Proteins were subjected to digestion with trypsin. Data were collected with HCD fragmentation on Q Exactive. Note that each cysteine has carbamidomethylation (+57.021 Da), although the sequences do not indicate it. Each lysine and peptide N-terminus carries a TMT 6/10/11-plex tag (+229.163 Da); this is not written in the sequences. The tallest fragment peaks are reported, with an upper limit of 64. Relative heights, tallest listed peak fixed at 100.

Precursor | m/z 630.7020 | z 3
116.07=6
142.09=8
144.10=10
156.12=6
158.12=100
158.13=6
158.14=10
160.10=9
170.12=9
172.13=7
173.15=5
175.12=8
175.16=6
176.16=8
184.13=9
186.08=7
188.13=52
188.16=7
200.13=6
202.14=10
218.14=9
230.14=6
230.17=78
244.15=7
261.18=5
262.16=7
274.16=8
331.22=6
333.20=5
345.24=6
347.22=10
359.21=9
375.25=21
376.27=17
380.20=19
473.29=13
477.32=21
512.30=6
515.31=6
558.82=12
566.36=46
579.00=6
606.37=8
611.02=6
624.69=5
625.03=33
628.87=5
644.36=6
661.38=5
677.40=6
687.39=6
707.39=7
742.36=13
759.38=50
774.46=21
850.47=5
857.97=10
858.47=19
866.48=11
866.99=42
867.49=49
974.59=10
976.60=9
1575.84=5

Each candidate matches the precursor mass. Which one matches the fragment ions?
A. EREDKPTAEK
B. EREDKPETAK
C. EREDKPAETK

C

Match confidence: firm, 99%
Assignments:
| m/z | ion |
|---|---|
| 230.17 | cleaved tag |
| 331.22 | a(1) |
| 359.21 | b(1) |
| 376.27 | y(1) |
| 380.20 | b(4)^2 |
| 477.32 | y(2) |
| 515.31 | b(2) |
| 558.82 | b(5)^2 |
| 566.36 | y(6)^2 |
| 606.37 | y(3) |
| 624.69 | precursor-H2O^3 |
| 625.03 | precursor-NH3^3 |
| 644.36 | b(3) |
| 677.40 | y(4) |
| 707.39 | b(8)^2 |
| 742.36 | b(4)-NH3 |
| 759.38 | b(4) |
| 774.46 | y(5) |